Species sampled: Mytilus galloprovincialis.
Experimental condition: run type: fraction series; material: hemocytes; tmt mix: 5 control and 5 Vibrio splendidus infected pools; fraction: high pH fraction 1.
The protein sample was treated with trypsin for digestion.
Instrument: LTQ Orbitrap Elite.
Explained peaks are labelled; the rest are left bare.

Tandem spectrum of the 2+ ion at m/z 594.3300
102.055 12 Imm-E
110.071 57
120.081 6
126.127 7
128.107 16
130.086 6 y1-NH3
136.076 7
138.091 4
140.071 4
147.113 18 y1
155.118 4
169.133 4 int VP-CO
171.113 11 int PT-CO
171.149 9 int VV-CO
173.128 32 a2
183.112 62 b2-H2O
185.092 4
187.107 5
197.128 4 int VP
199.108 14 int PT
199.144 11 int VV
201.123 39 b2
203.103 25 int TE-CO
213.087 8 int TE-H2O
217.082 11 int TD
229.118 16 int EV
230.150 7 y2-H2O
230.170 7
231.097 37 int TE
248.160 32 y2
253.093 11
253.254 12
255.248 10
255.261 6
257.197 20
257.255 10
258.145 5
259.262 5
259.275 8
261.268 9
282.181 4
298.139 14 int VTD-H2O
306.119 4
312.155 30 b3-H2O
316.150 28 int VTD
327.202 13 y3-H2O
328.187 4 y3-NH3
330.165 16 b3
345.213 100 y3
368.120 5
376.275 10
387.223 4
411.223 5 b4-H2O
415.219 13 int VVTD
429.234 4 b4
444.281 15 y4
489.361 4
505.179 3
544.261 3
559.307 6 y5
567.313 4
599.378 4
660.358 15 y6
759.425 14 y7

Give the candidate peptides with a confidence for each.
VTEVVTDVPTK - almost certain, 99%

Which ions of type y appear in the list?
y1, y2, y3, y4, y5, y6 and y7.

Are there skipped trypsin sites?
None.

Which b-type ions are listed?
b2, b3 and b4.

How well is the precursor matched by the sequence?
From the calculated m/z, 594.3295, an error of +0.8 ppm follows.